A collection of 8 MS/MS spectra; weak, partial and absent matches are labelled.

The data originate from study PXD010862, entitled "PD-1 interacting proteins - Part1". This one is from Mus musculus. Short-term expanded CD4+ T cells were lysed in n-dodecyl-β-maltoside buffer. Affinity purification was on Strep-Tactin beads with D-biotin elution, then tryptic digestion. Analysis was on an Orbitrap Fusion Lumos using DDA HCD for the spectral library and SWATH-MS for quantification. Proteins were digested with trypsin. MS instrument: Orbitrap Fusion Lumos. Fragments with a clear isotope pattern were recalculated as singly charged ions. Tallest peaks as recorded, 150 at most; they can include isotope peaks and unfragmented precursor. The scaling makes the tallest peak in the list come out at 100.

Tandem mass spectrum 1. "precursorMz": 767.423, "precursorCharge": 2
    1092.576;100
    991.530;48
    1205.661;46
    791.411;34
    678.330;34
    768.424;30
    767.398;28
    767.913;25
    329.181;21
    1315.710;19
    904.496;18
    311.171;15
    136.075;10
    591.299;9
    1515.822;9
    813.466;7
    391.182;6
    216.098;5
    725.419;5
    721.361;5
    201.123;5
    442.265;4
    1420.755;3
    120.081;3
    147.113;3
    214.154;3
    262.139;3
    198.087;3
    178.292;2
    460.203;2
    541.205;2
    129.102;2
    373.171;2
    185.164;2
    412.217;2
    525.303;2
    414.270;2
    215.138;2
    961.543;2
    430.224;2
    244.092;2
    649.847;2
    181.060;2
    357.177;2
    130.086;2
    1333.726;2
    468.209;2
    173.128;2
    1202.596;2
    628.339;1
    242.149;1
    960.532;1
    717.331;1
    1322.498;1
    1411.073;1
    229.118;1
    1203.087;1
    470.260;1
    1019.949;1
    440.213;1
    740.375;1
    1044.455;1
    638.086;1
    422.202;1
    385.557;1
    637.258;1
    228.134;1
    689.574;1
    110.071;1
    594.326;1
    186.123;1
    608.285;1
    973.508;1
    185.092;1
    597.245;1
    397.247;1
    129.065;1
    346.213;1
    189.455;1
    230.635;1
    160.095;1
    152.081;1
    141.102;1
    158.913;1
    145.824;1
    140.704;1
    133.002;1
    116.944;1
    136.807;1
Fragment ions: 147.11 y1+, 262.14 y2+, 391.18 y3+, 591.30 y5+, 678.33 y6+, 791.41 y7+, 904.50 y8+, 991.53 y9+, 1092.58 y10+, 1205.66 y11+, 1333.73 y12+, 1420.76 y13+, 201.12 b2+, 329.18 b3+, 442.27 b4+, 129.10 y1-H2O+, 130.09 y1-NH3+, 373.17 y3-H2O+, 594.33 y11-H2O++, 1315.71 y12-H2O+, 311.17 b3-H2O+, 525.30 b5-H2O+, 725.42 b7-H2O+, 173.13 a2+, 414.27 a4+, 198.09 int(SQ-H2O), 214.15 int(QL-CO), 215.14 int(LT), 216.10 int(SQ), 242.15 int(QL)
Proposed sequence: LSQLTSLLSSIEDK
Est. probability: 99%
Calculated mass: 1532.8298 Da
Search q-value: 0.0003
Source protein: Phosphatidylinositol 3,4,5-trisphosphate 5-phosphatase 1 (Inpp5d, Q9ES52)
Species: Mus musculus

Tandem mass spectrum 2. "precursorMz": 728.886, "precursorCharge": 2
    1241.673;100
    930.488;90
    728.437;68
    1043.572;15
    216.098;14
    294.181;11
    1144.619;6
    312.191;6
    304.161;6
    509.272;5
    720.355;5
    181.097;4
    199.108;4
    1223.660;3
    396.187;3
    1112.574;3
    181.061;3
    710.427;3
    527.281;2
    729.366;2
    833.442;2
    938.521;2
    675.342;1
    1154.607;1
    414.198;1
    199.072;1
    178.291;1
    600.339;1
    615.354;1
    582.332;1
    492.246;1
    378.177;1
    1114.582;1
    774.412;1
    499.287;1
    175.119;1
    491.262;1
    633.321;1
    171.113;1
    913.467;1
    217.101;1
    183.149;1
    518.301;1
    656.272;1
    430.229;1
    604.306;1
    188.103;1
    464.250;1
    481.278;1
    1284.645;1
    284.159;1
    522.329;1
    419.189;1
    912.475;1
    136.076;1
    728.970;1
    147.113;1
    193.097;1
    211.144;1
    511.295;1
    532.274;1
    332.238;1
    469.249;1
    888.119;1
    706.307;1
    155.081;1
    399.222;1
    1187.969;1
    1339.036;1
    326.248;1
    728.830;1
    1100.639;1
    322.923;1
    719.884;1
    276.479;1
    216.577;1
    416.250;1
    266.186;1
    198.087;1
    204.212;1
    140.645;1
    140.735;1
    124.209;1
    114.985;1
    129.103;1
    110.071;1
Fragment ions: 175.12 y1+, 304.16 y2+, 419.19 y3+, 532.27 y4+, 633.32 y5+, 720.36 y6+, 833.44 y7+, 930.49 y8+, 1043.57 y9+, 1144.62 y10+, 1241.67 y11+, 216.10 b2+, 414.20 b4+, 527.28 b5+, 912.48 y8-H2O+, 913.47 y8-NH3+, 1223.66 y11-H2O+, 198.09 b2-H2O+, 199.07 b2-NH3+, 396.19 b4-H2O+, 509.27 b5-H2O+, 188.10 a2+, 499.29 a5+, 719.88 p-H2O++, 171.11 int(PT-CO), 181.10 int(PT-H2O), 183.15 int(LP-CO), 199.11 int(PT), 211.14 int(LP), 294.18 int(PTL-H2O), 312.19 int(PTL), 399.22 int(PIST), 522.33 int(PTLPI), 217.10 b2+ iso1
Proposed sequence: SQPTLPISTIDER
Est. probability: 99%
Calculated mass: 1455.7569 Da
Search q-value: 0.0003
Source protein: Lymphocyte-specific protein 1 (Lsp1, P19973)
Species: Mus musculus

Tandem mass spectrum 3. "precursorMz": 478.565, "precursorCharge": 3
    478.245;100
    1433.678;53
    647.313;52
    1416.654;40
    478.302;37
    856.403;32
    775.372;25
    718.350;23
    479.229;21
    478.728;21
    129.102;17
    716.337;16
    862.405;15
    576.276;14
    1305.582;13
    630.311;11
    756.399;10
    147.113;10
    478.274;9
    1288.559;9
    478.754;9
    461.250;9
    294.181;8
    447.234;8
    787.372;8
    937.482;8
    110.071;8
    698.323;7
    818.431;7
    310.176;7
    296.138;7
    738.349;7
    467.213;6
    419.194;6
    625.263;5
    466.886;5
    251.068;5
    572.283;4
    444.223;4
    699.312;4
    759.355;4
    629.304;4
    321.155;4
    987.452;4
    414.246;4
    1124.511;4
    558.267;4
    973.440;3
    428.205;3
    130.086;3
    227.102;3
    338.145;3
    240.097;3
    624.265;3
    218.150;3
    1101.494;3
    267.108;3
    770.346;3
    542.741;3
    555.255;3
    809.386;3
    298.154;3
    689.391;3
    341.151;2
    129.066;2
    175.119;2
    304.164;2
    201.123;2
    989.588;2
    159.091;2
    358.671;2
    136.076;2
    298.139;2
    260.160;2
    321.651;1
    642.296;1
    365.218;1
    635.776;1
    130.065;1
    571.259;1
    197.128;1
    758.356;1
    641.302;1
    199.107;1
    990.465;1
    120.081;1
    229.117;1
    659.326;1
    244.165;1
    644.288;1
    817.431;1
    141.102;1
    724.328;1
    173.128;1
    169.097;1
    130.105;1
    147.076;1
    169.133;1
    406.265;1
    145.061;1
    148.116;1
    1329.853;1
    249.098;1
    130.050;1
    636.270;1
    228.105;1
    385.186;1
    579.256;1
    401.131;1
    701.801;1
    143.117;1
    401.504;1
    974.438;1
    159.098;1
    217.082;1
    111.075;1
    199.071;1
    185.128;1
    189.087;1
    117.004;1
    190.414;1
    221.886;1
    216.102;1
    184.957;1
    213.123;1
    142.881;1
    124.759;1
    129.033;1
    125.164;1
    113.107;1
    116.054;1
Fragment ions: 147.11 y1+, 310.18 y2+, 447.23 y3+, 576.28 y4+, 647.31 y5+, 718.35 y6+, 775.37 y7+, 862.41 y8+, 990.47 y9+, 1305.58 y11+, 444.22 b3+, 572.28 b4+, 716.34 b6+, 358.67 b6++, 787.37 b7+, 987.45 b9+, 1124.51 b10+, 644.29 b11++, 129.10 y1-H2O+, 130.09 y1-NH3+, 147.08 y2-NH3++, 558.27 y4-H2O+, 629.30 y5-H2O+, 973.44 y9-NH3+, 1101.49 y10-H2O+, 1288.56 y11-NH3+, 298.15 b2-NH3+, 555.26 b4-NH3+, 641.30 b5-H2O+, 321.16 b5-H2O++, 321.65 b5-NH3++, 698.32 b6-H2O+, 699.31 b6-NH3+, 770.35 b7-NH3+, 385.19 b7-H2O++, 635.78 b11-NH3++, 1433.68 p+, 129.07 int(GA), 145.06 int(SG), 249.10 int(EH-H2O), 267.11 int(EH), 338.15 int(AEH), 110.07 H immonium, 136.08 Y immonium, 159.09 W immonium, 111.08 H immonium iso1, 148.12 y1+ iso1, 974.44 y9-NH3+ iso1
Proposed sequence: KWEQSGAAEHYK
Est. probability: 99%
Calculated mass: 1432.6735 Da
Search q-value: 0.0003
Source protein: H-2 class I histocompatibility antigen, D-B alpha chain (H2-D1, P01899)
Species: Mus musculus

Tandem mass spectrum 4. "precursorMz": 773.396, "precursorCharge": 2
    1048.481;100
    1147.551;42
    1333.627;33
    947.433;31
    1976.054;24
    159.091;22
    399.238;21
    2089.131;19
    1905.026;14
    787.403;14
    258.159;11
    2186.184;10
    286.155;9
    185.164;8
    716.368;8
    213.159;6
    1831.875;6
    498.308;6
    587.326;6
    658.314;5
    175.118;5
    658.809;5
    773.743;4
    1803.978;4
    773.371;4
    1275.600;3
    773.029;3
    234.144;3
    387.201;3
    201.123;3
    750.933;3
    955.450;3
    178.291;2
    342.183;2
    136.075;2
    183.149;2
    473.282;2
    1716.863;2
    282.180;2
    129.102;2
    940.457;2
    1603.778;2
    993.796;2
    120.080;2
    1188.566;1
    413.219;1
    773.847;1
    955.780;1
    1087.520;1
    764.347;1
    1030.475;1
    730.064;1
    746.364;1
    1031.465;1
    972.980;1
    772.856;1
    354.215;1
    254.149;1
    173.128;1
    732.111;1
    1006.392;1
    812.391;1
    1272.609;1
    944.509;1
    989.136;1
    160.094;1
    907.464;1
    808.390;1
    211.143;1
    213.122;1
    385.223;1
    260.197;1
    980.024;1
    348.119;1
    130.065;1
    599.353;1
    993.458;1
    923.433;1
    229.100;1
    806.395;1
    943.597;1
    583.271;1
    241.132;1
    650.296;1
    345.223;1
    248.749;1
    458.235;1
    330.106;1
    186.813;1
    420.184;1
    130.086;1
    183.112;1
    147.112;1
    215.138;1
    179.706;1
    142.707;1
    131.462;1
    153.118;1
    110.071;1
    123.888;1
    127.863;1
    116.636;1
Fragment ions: 175.12 y1+, 345.22 y3+, 473.28 y4+, 587.33 y5+, 716.37 y6+, 787.40 y7+, 947.43 y8+, 1048.48 y9+, 1147.55 y10+, 1333.63 y11+, 213.16 b2+, 399.24 b3+, 498.31 b4+, 599.35 b5+, 1272.61 b11+, 1030.48 y9-H2O+, 658.31 y11-H2O++, 185.16 a2+, 173.13 int(VT-CO), 183.11 int(VT-H2O), 201.12 int(VT), 258.16 int(VW-CO), 286.16 int(VW), 385.22 int(VWV), 387.20 int(WVT), 159.09 W immonium, 160.09 W immonium iso1
Proposed sequence: LVWVTC[Carbamidomethyl]AENQAVR
Est. probability: 99%
Calculated mass: 1544.7769 Da
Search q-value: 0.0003
Source protein: T-cell differentiation antigen CD6 (Cd6, Q61003)
Species: Mus musculus

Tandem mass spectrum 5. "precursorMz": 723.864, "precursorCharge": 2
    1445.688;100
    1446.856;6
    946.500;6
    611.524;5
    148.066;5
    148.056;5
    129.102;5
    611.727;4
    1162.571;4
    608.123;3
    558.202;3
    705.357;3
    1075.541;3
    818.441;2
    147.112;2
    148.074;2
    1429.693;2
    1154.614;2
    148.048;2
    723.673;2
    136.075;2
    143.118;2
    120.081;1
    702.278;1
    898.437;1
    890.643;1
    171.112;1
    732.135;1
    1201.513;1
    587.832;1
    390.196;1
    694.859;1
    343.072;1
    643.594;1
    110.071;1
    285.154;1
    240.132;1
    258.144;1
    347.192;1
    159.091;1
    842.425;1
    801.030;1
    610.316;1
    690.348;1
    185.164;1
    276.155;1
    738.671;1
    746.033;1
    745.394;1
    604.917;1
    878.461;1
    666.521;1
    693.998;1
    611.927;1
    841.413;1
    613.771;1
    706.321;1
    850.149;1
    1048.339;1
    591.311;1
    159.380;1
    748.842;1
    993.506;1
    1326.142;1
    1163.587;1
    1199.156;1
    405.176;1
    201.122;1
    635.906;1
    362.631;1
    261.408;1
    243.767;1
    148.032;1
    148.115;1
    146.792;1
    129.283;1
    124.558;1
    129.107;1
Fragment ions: 147.11 y1+, 276.16 y2+, 347.19 y3+, 591.31 y5+, 705.36 y6+, 818.44 y7+, 946.50 y8+, 1075.54 y9+, 1162.57 y10+, 171.11 b2+, 285.15 b3+, 129.10 y1-H2O+, 258.14 y2-H2O+, 143.12 a2+
Proposed sequence: GLNSEQLNMLAEK
Est. probability: 90%
Calculated mass: 1445.7184 Da
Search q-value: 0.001
Source protein: Signal transducer and activator of transcription 4 (Stat4, P42228)
Species: Mus musculus

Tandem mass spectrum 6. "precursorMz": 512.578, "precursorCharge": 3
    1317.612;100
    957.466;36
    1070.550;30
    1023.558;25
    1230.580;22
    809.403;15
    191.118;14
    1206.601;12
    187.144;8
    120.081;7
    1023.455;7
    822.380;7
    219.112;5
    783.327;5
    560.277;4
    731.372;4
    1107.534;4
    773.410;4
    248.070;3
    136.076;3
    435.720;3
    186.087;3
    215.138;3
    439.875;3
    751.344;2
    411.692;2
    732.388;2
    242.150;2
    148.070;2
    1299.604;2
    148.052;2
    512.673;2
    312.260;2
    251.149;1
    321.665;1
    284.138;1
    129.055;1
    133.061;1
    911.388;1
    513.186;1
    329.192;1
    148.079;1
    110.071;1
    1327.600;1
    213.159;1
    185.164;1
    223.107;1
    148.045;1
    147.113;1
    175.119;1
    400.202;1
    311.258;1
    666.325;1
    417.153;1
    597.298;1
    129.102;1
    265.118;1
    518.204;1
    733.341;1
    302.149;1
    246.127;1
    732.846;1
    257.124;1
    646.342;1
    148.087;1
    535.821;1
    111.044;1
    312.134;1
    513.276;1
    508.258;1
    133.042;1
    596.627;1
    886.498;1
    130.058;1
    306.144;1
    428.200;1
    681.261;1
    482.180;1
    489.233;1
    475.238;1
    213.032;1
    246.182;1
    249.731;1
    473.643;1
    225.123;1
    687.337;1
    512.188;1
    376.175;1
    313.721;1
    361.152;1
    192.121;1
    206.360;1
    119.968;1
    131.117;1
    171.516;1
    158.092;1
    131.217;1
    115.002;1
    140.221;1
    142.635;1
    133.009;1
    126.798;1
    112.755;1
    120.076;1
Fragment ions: 175.12 y1+, 329.19 y3+, 400.20 y7++, 435.72 y8++, 957.47 y9+, 1070.55 y10+, 1230.58 y11+, 1317.61 y12+, 439.88 y12+++, 732.85 y13++, 219.11 b2+, 306.14 b3+, 158.09 y1-NH3+, 1299.60 y12-H2O+, 191.12 a2+, 248.07 int(SC[Carbamidomethyl]), 361.15 int(SC[Carbamidomethyl]I), 120.08 F immonium, 133.04 C(cam) immonium, 192.12 a2+ iso1, 733.34 y13++ iso1
Proposed sequence: AFSC[Carbamidomethyl]ISAC[Carbamidomethyl]GPRPGR
Est. probability: 90%
Calculated mass: 1534.7133 Da
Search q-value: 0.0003

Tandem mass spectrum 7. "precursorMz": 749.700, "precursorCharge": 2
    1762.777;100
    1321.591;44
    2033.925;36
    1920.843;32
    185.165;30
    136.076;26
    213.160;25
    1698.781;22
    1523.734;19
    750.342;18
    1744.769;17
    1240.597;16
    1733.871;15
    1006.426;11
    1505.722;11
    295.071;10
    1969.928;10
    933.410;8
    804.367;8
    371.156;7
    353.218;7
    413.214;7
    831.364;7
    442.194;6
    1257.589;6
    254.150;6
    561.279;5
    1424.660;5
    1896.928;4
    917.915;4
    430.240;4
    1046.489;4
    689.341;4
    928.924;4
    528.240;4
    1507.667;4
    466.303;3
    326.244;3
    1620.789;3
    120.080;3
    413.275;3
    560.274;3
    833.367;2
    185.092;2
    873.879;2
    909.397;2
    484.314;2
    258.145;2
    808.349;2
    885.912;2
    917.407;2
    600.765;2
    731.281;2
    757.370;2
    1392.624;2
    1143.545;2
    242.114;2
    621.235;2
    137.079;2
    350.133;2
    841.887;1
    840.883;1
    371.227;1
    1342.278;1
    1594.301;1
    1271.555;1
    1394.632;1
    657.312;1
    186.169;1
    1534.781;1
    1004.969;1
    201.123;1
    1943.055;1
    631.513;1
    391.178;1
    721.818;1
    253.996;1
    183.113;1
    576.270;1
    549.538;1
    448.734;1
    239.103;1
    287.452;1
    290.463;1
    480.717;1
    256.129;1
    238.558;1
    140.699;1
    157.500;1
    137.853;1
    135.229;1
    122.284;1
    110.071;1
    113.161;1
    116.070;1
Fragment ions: no assignments
Proposed sequence: not identified

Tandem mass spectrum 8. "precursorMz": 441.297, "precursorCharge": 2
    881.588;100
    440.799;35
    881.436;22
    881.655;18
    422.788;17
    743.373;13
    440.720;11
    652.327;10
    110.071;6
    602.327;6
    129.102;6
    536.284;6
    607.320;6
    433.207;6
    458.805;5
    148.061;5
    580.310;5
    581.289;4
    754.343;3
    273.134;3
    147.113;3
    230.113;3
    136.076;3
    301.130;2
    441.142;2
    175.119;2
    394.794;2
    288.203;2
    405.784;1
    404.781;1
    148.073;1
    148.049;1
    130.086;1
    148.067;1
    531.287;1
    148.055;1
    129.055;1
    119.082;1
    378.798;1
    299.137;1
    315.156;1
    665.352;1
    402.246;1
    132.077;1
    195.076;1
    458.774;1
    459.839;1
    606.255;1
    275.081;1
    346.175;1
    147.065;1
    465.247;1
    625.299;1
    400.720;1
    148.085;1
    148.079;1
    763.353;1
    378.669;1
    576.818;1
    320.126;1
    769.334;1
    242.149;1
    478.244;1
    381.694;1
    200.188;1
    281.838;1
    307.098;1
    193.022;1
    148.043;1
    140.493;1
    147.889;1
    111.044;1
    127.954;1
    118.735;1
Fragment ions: no assignments
Proposed sequence: unidentified